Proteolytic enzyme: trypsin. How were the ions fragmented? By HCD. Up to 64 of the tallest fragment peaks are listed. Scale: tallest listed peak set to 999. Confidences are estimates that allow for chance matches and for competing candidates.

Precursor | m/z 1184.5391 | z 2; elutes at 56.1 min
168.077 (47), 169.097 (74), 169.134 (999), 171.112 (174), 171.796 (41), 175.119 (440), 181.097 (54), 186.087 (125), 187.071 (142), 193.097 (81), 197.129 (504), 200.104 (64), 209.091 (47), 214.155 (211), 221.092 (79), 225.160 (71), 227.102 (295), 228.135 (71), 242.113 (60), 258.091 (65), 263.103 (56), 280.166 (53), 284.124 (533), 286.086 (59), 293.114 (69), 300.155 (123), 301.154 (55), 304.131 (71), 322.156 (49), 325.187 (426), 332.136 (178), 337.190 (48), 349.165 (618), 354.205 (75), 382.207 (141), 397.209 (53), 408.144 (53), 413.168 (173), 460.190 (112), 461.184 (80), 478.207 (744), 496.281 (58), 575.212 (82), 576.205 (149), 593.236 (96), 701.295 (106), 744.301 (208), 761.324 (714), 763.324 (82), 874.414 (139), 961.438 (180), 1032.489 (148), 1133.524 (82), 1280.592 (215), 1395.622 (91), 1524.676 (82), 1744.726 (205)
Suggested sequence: LGEPVQGYEDFTASLPADEC(pam)R
Est. probability: 90%
Other possibilities: none close
Modifications: propionamide on C20
Formula: C102H154N26O37S
Calculated mass: 2367.0689 Da
Precursor error: -2.2 ppm
Share of listed intensity explained: 83%
Residues the ladder does not order: L1-G2, Q6-Y8, P16-A17
Fragment ions: 169.097 int. PA; 169.134 int. PV-CO; 171.112 b2; 175.119 y1; 186.087 int. QG; 187.071 int. GE; 193.097 int. GY-CO; 197.129 int. PV; 209.091 int. EP-H2O; 221.092 int. GY; 227.102 int. EP; 228.135 int. VQ; 263.103 int. DF; 284.124 int. GEP; 293.114 int. YE; 300.155 b3; 325.187 int. PVQ; 332.136 y2-NH3; 349.165 y2; 382.207 int. PVQG; 397.209 b4; 413.168 int. PADE; 461.184 y3-NH3; 478.207 y3; 496.281 b5; 576.205 y4-NH3; 593.236 y4; 744.301 y6-NH3; 761.324 y6; 874.414 y7; 961.438 y8; 1032.489 y9; 1133.524 y10; 1280.592 y11; 1395.622 y12; 1524.676 y13